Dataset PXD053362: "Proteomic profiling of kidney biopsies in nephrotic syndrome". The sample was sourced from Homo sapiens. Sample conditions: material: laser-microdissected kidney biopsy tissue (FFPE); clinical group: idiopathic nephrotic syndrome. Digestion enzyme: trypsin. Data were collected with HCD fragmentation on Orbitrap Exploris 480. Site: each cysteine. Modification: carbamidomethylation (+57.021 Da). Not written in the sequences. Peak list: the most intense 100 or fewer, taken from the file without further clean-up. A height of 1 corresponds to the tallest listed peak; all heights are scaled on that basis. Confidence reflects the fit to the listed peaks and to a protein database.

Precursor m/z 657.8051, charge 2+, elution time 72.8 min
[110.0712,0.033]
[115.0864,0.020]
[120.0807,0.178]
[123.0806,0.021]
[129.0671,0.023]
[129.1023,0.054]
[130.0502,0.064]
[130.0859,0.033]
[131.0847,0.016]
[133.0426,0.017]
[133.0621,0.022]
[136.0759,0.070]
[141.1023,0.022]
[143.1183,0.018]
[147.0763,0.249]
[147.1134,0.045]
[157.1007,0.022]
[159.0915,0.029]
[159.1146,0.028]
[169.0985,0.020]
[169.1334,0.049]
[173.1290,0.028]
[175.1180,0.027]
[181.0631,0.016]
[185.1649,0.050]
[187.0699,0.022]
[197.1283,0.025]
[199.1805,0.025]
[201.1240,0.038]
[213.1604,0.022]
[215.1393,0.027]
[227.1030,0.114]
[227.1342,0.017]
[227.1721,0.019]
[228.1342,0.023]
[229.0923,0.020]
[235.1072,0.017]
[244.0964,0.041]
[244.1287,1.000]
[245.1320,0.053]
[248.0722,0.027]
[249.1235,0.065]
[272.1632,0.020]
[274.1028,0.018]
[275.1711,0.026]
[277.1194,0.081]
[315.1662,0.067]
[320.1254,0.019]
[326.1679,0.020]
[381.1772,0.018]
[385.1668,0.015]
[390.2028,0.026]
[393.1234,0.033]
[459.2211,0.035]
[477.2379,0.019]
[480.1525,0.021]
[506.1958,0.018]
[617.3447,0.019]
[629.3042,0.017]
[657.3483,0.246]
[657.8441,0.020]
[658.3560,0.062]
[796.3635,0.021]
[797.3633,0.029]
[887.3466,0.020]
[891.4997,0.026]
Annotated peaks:
mz,ion
120.0807,imm. F
129.0671,y1-H2O
130.0502,y1-NH3
133.0426,imm. C(cam)
136.0759,imm. Y
141.1023,int AP-CO
147.0763,y1
169.0985,int AP
173.1290,int LS-CO
201.1240,int LS
227.1030,y2-NH3
244.1287,y2
245.1320,y2 iso1
248.0722,int SC
249.1235,a2
277.1194,b2
315.1662,y3
390.2028,b3
459.2211,b4-H2O
477.2379,b4
Best match: FELSCYSLAPQ - very high
Molecular formula: C59H87N13O19S
Precursor mass error: -0.4 ppm
Bond coverage: 6 of 10
Protein: Argininosuccinate synthase (ASS1, P00966)
Protein positions: 128-138
Protein's organism: Homo sapiens
Peptide ends: one end was not made by the enzyme